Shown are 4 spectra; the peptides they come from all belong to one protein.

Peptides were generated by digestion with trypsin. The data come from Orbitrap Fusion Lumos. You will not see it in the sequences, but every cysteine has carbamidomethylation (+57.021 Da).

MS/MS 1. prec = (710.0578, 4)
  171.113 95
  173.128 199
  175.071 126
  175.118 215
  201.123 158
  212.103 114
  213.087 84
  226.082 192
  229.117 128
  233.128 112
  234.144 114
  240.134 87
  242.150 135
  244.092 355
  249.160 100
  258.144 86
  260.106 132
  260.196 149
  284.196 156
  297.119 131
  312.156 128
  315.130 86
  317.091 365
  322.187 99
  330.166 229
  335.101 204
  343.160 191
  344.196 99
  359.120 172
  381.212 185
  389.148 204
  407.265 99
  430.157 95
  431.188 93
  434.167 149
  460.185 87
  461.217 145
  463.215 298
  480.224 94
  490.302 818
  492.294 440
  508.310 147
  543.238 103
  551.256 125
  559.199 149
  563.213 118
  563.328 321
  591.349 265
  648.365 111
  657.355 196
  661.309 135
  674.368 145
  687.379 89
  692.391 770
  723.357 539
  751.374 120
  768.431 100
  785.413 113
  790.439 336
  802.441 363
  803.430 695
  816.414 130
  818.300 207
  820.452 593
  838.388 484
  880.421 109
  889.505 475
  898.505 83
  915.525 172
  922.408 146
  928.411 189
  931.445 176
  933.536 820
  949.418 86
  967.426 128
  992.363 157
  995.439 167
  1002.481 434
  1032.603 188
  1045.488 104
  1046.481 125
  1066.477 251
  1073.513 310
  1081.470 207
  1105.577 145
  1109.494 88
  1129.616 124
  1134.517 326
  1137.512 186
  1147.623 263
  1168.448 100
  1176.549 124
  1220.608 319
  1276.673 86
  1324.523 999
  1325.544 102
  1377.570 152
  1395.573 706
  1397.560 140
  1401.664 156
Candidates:
1) GVTVCHMHTEGDAPYTNEDCAGIFR, probability 99%
Annotation: y1 at 175.118 | y2 at 322.187 | y4 at 492.294 | y5 at 563.328 | y6 at 723.357 | y7 at 838.388 | y8 at 967.426 | y9 at 1081.470 | b3 at 258.144 | b8 at 922.408 | b13 at 1395.573 | y8-H2O at 949.418 | b3-H2O at 240.134 | b13-H2O at 1377.570 | int AGI at 242.150 | int GDA at 244.092 | int NED at 359.120
Probably mixed in: GILAADESIATM[+15.9949]GR (2+), giving b2 at 171.113 | b3 at 284.196 | y4 at 480.224 | y5 at 551.256 | y7 at 751.374 | y8 at 880.421 | y9 at 995.439 | y10 at 1066.477 | y11 at 1137.512

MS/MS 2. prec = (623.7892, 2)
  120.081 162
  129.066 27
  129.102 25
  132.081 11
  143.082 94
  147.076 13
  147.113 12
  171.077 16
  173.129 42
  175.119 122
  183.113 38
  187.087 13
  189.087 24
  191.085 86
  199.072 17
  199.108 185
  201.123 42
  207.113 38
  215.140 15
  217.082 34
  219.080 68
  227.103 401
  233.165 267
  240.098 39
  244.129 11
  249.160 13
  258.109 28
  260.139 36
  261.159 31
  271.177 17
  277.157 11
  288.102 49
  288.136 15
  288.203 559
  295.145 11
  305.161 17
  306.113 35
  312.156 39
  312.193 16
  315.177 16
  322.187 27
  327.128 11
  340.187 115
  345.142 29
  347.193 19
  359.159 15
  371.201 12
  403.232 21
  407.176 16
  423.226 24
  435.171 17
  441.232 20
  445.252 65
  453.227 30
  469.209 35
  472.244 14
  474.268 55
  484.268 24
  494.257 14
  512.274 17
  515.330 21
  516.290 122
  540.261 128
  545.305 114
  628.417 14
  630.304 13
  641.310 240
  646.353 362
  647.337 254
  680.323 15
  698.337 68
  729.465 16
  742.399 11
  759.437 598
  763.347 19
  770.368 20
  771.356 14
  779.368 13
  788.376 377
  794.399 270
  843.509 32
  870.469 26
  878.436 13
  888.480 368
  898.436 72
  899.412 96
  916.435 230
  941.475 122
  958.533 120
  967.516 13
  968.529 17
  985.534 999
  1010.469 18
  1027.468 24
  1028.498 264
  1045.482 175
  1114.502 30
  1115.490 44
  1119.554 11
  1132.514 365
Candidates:
1) SMSFFMAGNVR, probability 99%
Annotation: y1 at 175.119 | y4 at 445.252 | y5 at 516.290 | y6 at 647.337 | y7 at 794.399 | y8 at 941.475 | y9 at 1028.498 | b2 at 219.080 | b3 at 306.113 | y3-NH3 at 371.201 | y6-NH3 at 630.304 | b3-H2O at 288.102 | b4-H2O at 435.171 | a2 at 191.085 | immonium F at 120.081
Probably mixed in: FIPEITAADIR (2+), giving b2 at 261.159 | y2 at 288.203 | y3 at 403.232 | y4 at 474.268 | y5 at 545.305 | y6 at 646.353 | y7 at 759.437 | y8 at 888.480 | y9 at 985.534

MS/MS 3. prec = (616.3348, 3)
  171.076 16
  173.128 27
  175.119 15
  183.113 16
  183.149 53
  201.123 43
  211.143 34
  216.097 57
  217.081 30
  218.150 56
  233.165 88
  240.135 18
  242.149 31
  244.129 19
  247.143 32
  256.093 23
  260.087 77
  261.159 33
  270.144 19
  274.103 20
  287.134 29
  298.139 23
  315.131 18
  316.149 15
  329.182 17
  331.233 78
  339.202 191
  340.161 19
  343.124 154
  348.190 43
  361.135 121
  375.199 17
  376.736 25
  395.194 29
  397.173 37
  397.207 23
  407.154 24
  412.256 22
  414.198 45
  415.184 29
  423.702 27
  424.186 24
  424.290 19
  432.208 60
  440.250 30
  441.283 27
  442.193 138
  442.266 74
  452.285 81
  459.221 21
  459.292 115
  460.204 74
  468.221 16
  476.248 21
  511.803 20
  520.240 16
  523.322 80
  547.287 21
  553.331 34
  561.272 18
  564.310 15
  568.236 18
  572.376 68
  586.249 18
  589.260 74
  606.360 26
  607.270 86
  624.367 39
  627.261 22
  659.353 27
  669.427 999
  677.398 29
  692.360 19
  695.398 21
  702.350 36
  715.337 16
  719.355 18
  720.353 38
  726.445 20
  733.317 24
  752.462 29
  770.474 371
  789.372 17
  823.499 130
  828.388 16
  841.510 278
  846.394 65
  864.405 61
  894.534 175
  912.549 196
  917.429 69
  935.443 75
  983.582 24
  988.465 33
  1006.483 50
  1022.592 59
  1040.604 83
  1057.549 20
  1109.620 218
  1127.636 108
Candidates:
1) SGDTVFLSGAAATPIQLAK, probability 99%
Annotation: y2 at 218.150 | y3 at 331.233 | y4 at 459.292 | y5 at 572.376 | y6 at 669.427 | y7 at 770.474 | y8 at 841.510 | y9 at 912.549 | y10 at 983.582 | y11 at 1040.604 | y12 at 1127.636 | b3 at 260.087 | b4 at 361.135 | b5 at 460.204 | b6 at 607.270 | b7 at 720.353 | b9 at 864.405 | b10 at 935.443 | b11 at 1006.483 | y2-NH3 at 201.123 | y4-H2O at 441.283 | y4-NH3 at 442.266 | y7-H2O at 752.462 | y7-H2O++ at 376.736 | y8-H2O at 823.499 | y8-H2O++ at 412.256 | y9-H2O at 894.534 | y11-H2O at 1022.592 | y11-H2O++ at 511.803 | y12-H2O at 1109.620 | b4-H2O at 343.124 | b5-H2O at 442.193 | b6-H2O at 589.260 | b7-H2O at 702.350 | b8-H2O at 789.372 | b9-H2O at 846.394 | b10-H2O at 917.429 | b11-H2O at 988.465 | a5 at 432.208 | a7 at 692.360 | int PI-CO at 183.149 | int PI at 211.143 | int SGA at 216.097 | int DT at 217.081 | int FL-CO at 233.165 | int IQ at 242.149 | int AAT at 244.129 | int VF at 247.143 | int GDT-H2O at 256.093 | int FL at 261.159 | int ATP at 270.144 | int GDT at 274.103 | int SGAA at 287.134 | int DTV-H2O at 298.139 | int DTV at 316.149 | int LSGA at 329.182 | int PIQ at 339.202 | int TVF at 348.190 | int TPIQ at 440.250 | int PIQL at 452.285 | int PIQLA at 523.322

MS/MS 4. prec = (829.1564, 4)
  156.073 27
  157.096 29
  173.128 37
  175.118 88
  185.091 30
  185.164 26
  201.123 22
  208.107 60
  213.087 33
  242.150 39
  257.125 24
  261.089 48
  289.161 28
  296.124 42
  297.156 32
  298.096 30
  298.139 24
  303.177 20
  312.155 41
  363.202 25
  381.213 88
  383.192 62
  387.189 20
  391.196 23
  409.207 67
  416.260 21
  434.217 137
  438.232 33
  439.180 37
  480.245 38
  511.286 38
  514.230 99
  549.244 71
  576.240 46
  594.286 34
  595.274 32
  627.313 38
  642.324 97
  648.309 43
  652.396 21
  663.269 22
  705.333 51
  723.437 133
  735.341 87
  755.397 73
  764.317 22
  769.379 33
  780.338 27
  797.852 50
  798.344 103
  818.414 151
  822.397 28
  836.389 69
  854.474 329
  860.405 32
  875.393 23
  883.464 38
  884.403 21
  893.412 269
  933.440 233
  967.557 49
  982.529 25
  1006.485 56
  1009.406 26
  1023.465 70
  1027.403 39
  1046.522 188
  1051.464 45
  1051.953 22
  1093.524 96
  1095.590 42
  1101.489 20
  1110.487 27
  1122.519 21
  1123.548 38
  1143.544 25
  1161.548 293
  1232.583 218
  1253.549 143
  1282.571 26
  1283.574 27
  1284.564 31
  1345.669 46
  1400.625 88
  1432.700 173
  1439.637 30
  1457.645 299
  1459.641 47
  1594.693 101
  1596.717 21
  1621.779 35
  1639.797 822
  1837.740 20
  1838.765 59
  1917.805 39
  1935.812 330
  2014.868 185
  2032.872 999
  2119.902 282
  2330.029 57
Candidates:
1) IVKPDVAMIQVSPPDEHGFCSLGTSVDCVR, probability 99%
Annotation: y1 at 175.118 | y3 at 434.217 | y4 at 549.244 | y5 at 648.309 | y6 at 735.341 | y7 at 836.389 | y8 at 893.412 | y9 at 1006.485 | y10 at 1093.524 | y11 at 1253.549 | y12 at 1400.625 | y13 at 1457.645 | y14 at 1594.693 | y14++ at 797.852 | y16 at 1838.765 | y17 at 1935.812 | y18 at 2032.872 | y19 at 2119.902 | b6 at 652.396 | b7 at 723.437 | b8 at 854.474 | b9 at 967.557 | y8-H2O at 875.393 | y13-H2O at 1439.637 | y17-H2O at 1917.805 | y18-H2O at 2014.868 | y19-H2O++ at 1051.464 | y19-NH3++ at 1051.953 | y20-NH3++ at 1101.489 | y21-NH3 at 2330.029 | a2 at 185.164 | int SP-CO at 157.096 | int SL-CO at 173.128 | int SP at 185.091 | int SL at 201.123 | int PD at 213.087 | int IQ at 242.150 | int PDV at 312.155 | int VSPP at 381.213 | int PDVA at 383.192 | int PPDE at 439.180 | int PDVAM at 514.230 | int PPDEH at 576.240 | int PDVAMI at 627.313

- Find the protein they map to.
  Acetyl-CoA hydrolase/transferase N-terminal domain-containing protein (g.36013, A0A1B6F135, Cuerna arida).

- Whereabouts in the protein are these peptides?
  SGDTVFLSGAAATPIQLAK (67-85), GVTVCHMHTEGDAPYTNEDCAGIFR (98-122), SMSFFMAGNVR (123-133), IVKPDVAMIQVSPPDEHGFCSLGTSVDCVR (159-188).

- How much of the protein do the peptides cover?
  Sequence coverage is 35% (85 of 241 residues).